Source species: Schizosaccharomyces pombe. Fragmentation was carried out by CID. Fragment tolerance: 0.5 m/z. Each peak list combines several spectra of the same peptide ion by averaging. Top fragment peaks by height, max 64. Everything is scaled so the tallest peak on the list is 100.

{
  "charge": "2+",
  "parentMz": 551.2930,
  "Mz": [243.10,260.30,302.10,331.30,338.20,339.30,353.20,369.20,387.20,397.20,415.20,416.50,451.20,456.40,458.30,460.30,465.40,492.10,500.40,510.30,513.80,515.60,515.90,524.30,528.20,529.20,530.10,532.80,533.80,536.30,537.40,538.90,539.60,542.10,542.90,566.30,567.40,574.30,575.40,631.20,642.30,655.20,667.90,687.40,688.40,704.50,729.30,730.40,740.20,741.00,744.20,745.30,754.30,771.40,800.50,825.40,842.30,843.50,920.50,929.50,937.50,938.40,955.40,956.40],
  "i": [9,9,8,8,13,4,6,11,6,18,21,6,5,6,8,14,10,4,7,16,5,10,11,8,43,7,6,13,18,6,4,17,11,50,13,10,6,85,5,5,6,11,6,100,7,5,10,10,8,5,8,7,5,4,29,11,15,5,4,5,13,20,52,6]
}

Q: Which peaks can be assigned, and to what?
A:
260.30	y2
331.30	y3
460.30	y4
574.30	y5
687.40	y6
800.50	y7
929.50	y8
465.40	y8++
302.10	b3
415.20	b4
528.20	b5
642.30	b6
771.40	b7
842.30	b8
955.40	b9
243.10	y2-NH3
397.20	b4-H2O
510.30	b5-H2O
754.30	b7-NH3
825.40	b8-NH3
937.50	b9-H2O
938.40	b9-NH3
387.20	a4
542.10	p-H2O++
529.20	b5 iso1
575.40	y5 iso1
688.40	y6 iso1
956.40	b9 iso1

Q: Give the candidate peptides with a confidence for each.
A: GDELLNEAIK
ID confidence: near certain, 99%